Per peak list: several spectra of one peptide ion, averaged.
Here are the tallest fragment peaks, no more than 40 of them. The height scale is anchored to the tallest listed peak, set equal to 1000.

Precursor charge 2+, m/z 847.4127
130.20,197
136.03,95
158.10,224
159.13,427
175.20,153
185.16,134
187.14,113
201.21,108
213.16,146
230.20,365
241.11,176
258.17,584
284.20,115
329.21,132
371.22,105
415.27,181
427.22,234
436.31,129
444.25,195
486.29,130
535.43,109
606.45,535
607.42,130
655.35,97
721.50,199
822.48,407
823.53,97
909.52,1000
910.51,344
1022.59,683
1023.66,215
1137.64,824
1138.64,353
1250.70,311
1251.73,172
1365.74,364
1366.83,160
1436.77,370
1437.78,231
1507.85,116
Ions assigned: y(1)+ at 175.20; y(3)+ at 436.31; y(4)+ at 535.43; y(5)+ at 606.45; y(6)+ at 721.50; y(7)+ at 822.48; y(8)+ at 909.52; y(9)+ at 1022.59; y(10)+ at 1137.64; y(11)+ at 1250.70; y(12)+ at 1365.74; y(13)+ at 1436.77; y(14)+ at 1507.85; b(2)+ at 258.17; b(3)+ at 329.21; b(4)+ at 444.25; y(1)-NH3+ at 158.10; b(4)-NH3+ at 427.22; b(6)-NH3+ at 655.35; a(2)+ at 230.20; y(5)+ isotope at 607.42; y(7)+ isotope at 823.53; y(8)+ isotope at 910.51; y(9)+ isotope at 1023.66; y(10)+ isotope at 1138.64; y(11)+ isotope at 1251.73; y(12)+ isotope at 1366.83; y(13)+ isotope at 1437.78
What it could be:
1) WAADLDLSTDAVNFR (confidence 0.99)
Mods: none | Order not shown by the fragments: N13-F14

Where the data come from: The sample under study is from Zea mays. MS2 fragmentation method: HCD. Low-resolution MS/MS; allow 0.5 m/z on fragment masses.